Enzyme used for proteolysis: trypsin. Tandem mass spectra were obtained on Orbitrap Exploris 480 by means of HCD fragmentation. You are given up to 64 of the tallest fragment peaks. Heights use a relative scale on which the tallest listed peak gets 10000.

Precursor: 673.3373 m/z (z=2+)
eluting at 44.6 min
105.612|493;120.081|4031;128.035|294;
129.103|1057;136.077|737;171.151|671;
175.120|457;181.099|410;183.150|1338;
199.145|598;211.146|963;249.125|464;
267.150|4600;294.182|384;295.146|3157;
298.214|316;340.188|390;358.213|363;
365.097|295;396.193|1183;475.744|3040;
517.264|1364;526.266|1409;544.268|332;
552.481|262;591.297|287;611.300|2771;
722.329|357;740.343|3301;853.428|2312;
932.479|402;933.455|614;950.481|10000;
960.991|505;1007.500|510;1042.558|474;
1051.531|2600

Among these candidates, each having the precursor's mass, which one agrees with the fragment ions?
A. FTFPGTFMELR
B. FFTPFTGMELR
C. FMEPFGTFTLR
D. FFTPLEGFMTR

Final answer: D, FFTPLEGFMTR. Matching b and y ions: 6 for A, 8 for B, 1 for C and 10 for D.

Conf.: near certain, 99%
Fragment assignments:
ion	m/z
y1	175.120
y5	611.300
y6	740.343
y7	853.428
y8	950.481
y8^2	475.744
y9	1051.531
y9^2	526.266
b2	295.146
b3	396.193
y6-H2O	722.329
y8-H2O	932.479
y8-NH3	933.455
y9-H2O^2	517.264
a2	267.150
internal PL-CO	183.150
internal PL	211.146
internal FT	249.125
internal PLE	340.188
immonium F	120.081